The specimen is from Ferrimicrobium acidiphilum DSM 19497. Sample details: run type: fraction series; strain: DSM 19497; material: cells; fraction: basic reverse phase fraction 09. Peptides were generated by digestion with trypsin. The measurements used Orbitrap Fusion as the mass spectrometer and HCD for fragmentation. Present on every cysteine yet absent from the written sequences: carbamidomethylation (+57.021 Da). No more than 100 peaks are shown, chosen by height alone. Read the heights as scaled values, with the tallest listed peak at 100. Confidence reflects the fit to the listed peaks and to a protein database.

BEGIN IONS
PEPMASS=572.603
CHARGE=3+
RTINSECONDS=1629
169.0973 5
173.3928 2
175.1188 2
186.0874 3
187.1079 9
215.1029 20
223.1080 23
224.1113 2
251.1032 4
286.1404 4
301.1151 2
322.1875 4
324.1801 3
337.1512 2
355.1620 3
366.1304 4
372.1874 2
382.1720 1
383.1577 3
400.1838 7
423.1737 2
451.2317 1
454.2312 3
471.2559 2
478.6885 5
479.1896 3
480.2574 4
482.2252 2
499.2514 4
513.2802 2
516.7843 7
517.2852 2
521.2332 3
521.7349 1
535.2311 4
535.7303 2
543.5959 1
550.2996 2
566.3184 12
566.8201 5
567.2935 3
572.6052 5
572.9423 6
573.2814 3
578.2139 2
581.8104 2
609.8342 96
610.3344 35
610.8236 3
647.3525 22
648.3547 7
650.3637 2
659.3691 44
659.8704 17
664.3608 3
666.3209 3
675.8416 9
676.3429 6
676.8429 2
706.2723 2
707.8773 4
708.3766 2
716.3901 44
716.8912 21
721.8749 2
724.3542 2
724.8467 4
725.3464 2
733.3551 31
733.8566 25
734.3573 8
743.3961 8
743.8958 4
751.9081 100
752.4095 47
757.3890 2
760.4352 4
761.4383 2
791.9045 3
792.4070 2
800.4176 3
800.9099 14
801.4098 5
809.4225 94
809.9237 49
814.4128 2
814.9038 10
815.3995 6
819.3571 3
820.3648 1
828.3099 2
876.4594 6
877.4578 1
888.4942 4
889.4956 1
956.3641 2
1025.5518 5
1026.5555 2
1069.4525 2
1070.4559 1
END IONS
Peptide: SYDMGHHQLPVEFR 99%
PTMs: none; Theoretical neutral mass: 1714.7886 Da; Cleavages seen: 12 of 13; Taxon: Ferrimicrobium acidiphilum
Annotated peaks:
y12^2 733.36
y12^2 M+1 733.86
a2 223.11
y5 647.35
y11^2 675.84
y12^2 M+2 734.36
y5 M+1 648.35
parent^3 M+1 572.94
y11^2 M+1 676.34
parent^3 572.61
y8 1025.55
b8^2 478.69
b9^2 535.23
b3 366.13
y2 322.19
y12-NH3^2 724.85
y6 760.44
b2 251.10
y7 888.49
y5^2 324.18
parent^3 M+2 573.28
b8^2 M+1 479.19
b9 1069.45
y8 M+1 1026.56
y12-H2O^2 724.35
a2 M+1 224.11
b8 956.36
b9^2 M+1 535.73
y1 175.12
y9^2 581.81
y12-NH3^2 M+1 725.35
y11^2 M+2 676.84
y4 550.30
b7 828.31
y6 M+1 761.44
y8^2 513.28
y7 M+1 889.50
y13^3 543.60
y3 451.23
b9 M+1 1070.46
Likely interfering peptide: VDANVSVRPIGETGFR (3+), giving b2 215.10, b3 286.14, b4 400.18, y4 480.26, b5 499.25, y6 666.32, y8 876.46